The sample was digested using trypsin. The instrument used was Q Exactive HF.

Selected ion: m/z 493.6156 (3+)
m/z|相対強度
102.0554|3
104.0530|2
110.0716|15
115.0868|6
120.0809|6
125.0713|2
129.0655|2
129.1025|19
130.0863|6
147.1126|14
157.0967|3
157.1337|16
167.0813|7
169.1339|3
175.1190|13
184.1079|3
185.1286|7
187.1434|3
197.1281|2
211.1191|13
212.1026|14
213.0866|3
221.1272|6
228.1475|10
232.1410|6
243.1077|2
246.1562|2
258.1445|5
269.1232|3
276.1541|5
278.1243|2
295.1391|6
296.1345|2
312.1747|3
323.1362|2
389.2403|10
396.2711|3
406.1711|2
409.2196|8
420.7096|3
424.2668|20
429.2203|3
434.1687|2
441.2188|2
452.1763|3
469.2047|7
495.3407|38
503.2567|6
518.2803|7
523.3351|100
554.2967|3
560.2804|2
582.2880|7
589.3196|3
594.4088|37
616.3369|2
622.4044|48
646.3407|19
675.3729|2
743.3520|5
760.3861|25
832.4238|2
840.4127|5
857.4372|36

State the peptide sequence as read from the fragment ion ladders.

Charge 3+ and m/z 493.6156 put the neutral mass of the precursor at 1477.825 Da.

y series from the C-terminal end, starting value H2O + H+ (19.018):
y1 147.1126: +128.0948 = K
y2 276.1541: +129.0415 = E
y3 389.2403: +113.0862 = L/I
y4 518.2803: +129.0400 = E
y5 589.3196: +71.0393 = A
y6 646.3407: +57.0211 = G
y7 760.3861: +114.0454 = N
y8 857.4372: +97.0511 = P
Delta (MH+ - last y): 621.40 = a gap that this step does not resolve

Start at 1.007 (a proton) and follow the b series from the N-terminus:
b2 228.1475: +227.1402 = a gap that may be A + R, or L/I + N, or Q + V (this step gives no order)
b4 424.2668: +196.1193 = a gap that may be P + V (this step gives no order)
b5 523.3351: +99.0683 = V
b6 622.4044: +99.0693 = V

Sequence with mass gaps: [227.1402][196.1193]VVPNGAELEK. L stands for leucine or isoleucine, which have the same mass.

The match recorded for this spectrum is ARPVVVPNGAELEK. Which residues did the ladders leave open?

Gap 227.1402 -> AR (227.138)
Gap 196.1193 -> PV (196.121)
Peptide mass: 1477.825 Da (calculated).

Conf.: 0.99
Peaks accounted for: 147.1126 (y1 +K); 276.1541 (y2 +E); 389.2403 (y3 +L); 518.2803 (y4 +E); 589.3196 (y5 +A); 646.3407 (y6 +G); 760.3861 (y7 +N); 857.4372 (y8 +P); 429.2203 (y8^2); 228.1475 (b2 +AR); 424.2668 (b4 +PV); 523.3351 (b5 +V); 622.4044 (b6 +V); 129.1025 (y1-H2O); 130.0863 (y1-NH3); 258.1445 (y2-H2O); 743.3520 (y7-NH3); 840.4127 (y8-NH3); 420.7096 (y8-NH3^2); 211.1191 (b2-NH3); 396.2711 (a4); 495.3407 (a5); 594.4088 (a6); 129.0655 (int GA); 169.1339 (int PV-CO); 184.1079 (int PN-CO); 197.1281 (int PV); 212.1026 (int PN); 243.1077 (int NGA); 269.1232 (int PNG); 469.2047 (int PNGAE); 582.2880 (int PNGAEL); 102.0554 (imm E)